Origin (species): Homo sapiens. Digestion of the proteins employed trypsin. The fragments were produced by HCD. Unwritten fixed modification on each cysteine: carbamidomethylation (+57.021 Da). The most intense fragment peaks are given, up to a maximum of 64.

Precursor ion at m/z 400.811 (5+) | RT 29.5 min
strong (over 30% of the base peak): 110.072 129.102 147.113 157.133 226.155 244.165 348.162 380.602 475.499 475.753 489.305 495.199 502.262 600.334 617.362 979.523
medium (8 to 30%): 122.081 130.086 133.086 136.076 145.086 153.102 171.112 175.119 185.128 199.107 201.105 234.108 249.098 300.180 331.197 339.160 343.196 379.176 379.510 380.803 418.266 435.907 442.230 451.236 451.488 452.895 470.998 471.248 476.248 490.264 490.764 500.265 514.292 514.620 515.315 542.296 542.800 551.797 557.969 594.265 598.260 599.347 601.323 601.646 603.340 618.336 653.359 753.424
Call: TPMEHVTPKPETHLASPK
Confidence in the match: 0.99
Mods: none
Molecular formula: C88H142N24O27S
Bond coverage: 10 of 17
From protein: Ubiquitin carboxyl-terminal hydrolase 19 (USP19, O94966)
Location: 446-463
Organism: Homo sapiens
Neutral mass: 1999.019 Da
Order not shown by the fragments: M3-E4, H5-V6, T7-K9, P10-E11, T12-H13, L14-A15
Fragment ions:
| m/z | ion |
|---|---|
| 147.113 | y1 |
| 244.165 | y2 |
| 331.197 | y3 |
| 515.315 | y5 |
| 753.424 | y7 |
| 979.523 | y9 |
| 490.264 | y9++ |
| 653.359 | y12++ |
| 435.907 | y12+++ |
| 514.620 | y14+++ |
| 380.602 | y17^5 |
| 199.107 | b2 |
| 348.162 | b6++ |
| 129.102 | y1-H2O |
| 130.086 | y1-NH3 |
| 226.155 | y2-H2O |
| 339.160 | b6-H2O++ |
| 502.262 | b9-H2O++ |
| 171.112 | a2 |
| 495.199 | int PMEH |
| 110.072 | immonium H |
| 380.803 | y17^5 isotope |
| 490.764 | y9++ isotope |